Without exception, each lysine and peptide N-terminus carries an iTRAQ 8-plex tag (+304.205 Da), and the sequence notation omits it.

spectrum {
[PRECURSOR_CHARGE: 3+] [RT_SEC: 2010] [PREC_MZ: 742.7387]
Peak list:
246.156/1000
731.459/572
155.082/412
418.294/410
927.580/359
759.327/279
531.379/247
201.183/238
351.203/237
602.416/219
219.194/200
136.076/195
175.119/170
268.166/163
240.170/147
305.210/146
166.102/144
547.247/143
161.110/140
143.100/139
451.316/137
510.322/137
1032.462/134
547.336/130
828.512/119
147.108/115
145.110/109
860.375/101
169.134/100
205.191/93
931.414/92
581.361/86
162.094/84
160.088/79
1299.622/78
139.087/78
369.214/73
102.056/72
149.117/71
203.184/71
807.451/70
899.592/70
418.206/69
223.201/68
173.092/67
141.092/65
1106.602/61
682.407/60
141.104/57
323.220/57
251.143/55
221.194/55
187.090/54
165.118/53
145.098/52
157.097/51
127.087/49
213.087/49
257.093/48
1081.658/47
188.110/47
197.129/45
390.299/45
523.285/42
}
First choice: LLAEPVPGITATPDEGN[Deamidated]AR, secure, 99%
Mods: deamidation on N17; Elemental formula: C90[13C]7H160N25[15N]O33; Error: +4.3 ppm; Intensity explained: 62%; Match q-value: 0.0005; Protein: Ubiquitin-conjugating enzyme E2 N-like (A0A3Q1F3Q2); Protein positions: 15-33
Peaks accounted for: 102.06 = immonium E | 127.09 = int PG-CO | 145.10 = int TA-CO | 155.08 = int PG | 169.13 = int PV-CO | 173.09 = int TA | 175.12 = y1 | 197.13 = int PV | 213.09 = int PD | 246.16 = y2 | 268.17 = int PGI | 351.20 = int PVPG | 369.21 = int PGIT | 390.30 = a1 | 418.21 = y4 | 418.29 = b1 | 531.38 = b2 | 547.25 = y5 | 602.42 = b3 | 731.46 = b4 | 759.33 = y7 | 828.51 = b5 | 860.38 = y8 | 899.59 = a6 | 927.58 = b6 | 931.41 = y9 | 1032.46 = y10 | 1081.66 = b8 | 1299.62 = y13

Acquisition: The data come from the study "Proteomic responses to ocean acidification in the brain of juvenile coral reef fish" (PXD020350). Biological source: Acanthochromis polyacanthus. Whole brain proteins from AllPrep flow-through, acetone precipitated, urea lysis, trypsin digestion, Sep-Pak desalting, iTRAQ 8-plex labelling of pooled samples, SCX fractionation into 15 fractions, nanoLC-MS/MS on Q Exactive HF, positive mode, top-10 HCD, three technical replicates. Sample details: material: whole brain; time: juvenile, 5 weeks old; extract: protein, tryptic peptides, SCX fractionated; mixed channels: control and elevated CO2 (short-term, long-term, inter-generational) for sensitive and tolerant parental phenotypes. Enzyme: trypsin. Spectra were acquired on Q Exactive HF.